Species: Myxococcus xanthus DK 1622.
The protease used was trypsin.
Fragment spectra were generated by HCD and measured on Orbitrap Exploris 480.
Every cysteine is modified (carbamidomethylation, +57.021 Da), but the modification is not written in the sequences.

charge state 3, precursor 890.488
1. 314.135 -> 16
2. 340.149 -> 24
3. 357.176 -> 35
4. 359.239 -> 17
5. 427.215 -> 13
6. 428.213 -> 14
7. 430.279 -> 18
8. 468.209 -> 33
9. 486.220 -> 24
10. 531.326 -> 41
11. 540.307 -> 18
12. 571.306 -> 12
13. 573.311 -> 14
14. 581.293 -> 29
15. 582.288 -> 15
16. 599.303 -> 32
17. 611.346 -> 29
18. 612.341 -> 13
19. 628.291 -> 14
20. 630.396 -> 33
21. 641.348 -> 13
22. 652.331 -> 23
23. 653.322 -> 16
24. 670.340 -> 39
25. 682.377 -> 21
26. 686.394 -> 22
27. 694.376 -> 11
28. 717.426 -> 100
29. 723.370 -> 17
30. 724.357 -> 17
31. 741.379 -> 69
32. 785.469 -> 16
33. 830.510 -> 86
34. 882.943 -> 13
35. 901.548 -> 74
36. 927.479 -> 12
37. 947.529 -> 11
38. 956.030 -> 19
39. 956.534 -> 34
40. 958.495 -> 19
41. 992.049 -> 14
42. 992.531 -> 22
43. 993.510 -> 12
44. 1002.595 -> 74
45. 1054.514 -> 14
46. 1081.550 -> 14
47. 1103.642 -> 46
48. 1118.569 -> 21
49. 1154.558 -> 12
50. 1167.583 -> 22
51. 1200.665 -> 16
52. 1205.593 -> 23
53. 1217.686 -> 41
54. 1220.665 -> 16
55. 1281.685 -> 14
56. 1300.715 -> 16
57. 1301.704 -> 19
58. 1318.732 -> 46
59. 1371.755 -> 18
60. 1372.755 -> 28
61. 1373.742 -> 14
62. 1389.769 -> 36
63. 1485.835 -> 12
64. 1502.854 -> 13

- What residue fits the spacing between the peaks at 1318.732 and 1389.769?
  Measured gap 71.037 versus residue mass 71.037: a match to alanine (A).

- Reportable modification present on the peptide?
  Negative.

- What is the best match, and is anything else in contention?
  ELDQLAAPDTLLATNTTALSVTAIAR (good)

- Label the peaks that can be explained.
  internal-PDT 314.135; b3-H2O+ 340.149; internal-LDQ 357.176; y3+ 359.239; internal-DQLA 428.213; y4+ 430.279; b4-H2O+ 468.209; b4+ 486.220; y5+ 531.326; internal-PDTLL 540.307; a5+ 571.306; b5-H2O+ 581.293; b5+ 599.303; y6+ 630.396; b6-H2O+ 652.331; b6+ 670.340; y7+ 717.426; b7-H2O+ 723.370; b7-NH3+ 724.357; b7+ 741.379; y8+ 830.510; y9+ 901.548; y19-H2O++ 956.030; y19-H2O++ M+1 956.534; y20-NH3++ 992.049; y10+ 1002.595; b10+ 1054.514; y11+ 1103.642; b11+ 1167.583; y12-NH3+ 1200.665; y12+ 1217.686; y13-H2O+ 1300.715; y13-NH3+ 1301.704; y13+ 1318.732; y14-H2O+ 1371.755; y14-NH3+ 1372.755; y14+ 1389.769; y15-NH3+ 1485.835; y15+ 1502.854

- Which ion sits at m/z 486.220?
  The identity of the m/z 486.220 peak is b4+: the first 4 residues (ELDQ), charge 1+.

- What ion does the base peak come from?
  That peak, m/z 717.426, is y7+: the last 7 residues (SVTAIAR), charge 1+.

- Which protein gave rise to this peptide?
  3-hydroxyacyl-CoA dehydrogenase (MXAN_2179, Q1DAC1), residues 107 to 132.